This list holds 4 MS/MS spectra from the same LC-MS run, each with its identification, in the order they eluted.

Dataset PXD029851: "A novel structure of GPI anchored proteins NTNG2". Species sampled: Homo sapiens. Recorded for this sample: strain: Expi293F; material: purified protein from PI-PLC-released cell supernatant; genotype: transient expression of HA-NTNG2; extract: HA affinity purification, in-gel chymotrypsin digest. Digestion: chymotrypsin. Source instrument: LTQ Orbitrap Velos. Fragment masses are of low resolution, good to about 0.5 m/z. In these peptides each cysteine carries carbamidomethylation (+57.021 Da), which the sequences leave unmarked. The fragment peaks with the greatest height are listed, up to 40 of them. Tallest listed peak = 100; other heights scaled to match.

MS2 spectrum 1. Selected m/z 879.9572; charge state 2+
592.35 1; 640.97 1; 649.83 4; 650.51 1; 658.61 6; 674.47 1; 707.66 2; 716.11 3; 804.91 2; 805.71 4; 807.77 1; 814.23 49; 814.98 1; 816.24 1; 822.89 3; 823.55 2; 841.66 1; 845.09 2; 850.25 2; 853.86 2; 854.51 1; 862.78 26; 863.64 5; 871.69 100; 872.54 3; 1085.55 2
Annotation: {"y11^2+": 658.61, "y12^2+": 716.11, "b14^2+": 814.23}
Assignment: KAEDEVQRERVSAKN
Assignment confidence: strong

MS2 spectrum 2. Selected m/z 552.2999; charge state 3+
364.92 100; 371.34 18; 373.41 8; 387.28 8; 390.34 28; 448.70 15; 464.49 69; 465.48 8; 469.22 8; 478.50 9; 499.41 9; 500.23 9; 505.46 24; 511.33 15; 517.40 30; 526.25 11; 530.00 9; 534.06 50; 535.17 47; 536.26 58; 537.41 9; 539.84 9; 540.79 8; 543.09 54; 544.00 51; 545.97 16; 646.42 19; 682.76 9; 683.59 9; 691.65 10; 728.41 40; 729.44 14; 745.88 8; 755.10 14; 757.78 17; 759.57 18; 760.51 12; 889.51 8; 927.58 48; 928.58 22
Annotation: {"b7^2+": 364.92, "b3": 371.34, "b9^2+": 448.70, "y8^2+": 464.49, "b4": 499.41, "b10^2+": 505.46, "y5": 646.42, "b7": 728.41, "b7 13C": 729.44, "b14^2+": 755.10, "y6": 759.57, "y8": 927.58, "y8 13C": 928.58}
Assignment: RVDKGGDPALIRETQ
Assignment confidence: strong

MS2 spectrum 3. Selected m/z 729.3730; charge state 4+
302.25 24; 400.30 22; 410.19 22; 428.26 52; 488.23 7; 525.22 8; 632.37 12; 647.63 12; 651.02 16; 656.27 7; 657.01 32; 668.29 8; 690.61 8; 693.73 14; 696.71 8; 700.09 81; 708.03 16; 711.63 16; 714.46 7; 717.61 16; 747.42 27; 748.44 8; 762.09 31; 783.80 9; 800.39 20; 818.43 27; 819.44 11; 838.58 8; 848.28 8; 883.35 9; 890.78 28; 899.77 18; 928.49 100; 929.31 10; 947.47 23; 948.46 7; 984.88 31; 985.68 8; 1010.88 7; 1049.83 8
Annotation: {"y5": 632.37, "b20^3+": 657.01, "b21^3+": 700.09, "y6": 747.42, "y6 13C": 748.44, "b23^3+": 762.09, "y7-H2O or b24^3+": 800.39, "y7": 818.43, "y7 13C": 819.44, "b25^3+ or y23^3+": 838.58, "b10-H2O": 883.35, "b18^2+": 899.77, "b19^2+ or b27^3+": 928.49, "y8": 947.47, "y8 13C": 948.46, "b20^2+": 984.88}
Assignment: GGNSSPSAKDIKKILDSVGIEADDDRLN
Assignment confidence: strong

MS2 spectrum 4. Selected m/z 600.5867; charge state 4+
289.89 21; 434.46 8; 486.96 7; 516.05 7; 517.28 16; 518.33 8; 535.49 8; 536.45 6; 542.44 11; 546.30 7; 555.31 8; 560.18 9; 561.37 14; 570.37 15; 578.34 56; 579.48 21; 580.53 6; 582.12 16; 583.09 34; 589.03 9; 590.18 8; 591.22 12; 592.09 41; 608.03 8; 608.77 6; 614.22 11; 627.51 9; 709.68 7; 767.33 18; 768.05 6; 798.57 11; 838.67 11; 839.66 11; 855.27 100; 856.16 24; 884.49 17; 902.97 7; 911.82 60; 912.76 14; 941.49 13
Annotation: {"y5^2+ or b3": 289.89, "b8^2+": 434.46, "b5": 560.18, "b16^3+": 570.37, "y5": 578.34, "y5 13C": 579.48, "y17^3+": 614.22, "y13^2+": 709.68, "y14^2+": 767.33, "b15^2+": 798.57, "b16^2+": 855.27, "b17^2+": 911.82}
Assignment: SSDRNPPIDDLIKSGILPILVH
Assignment confidence: strong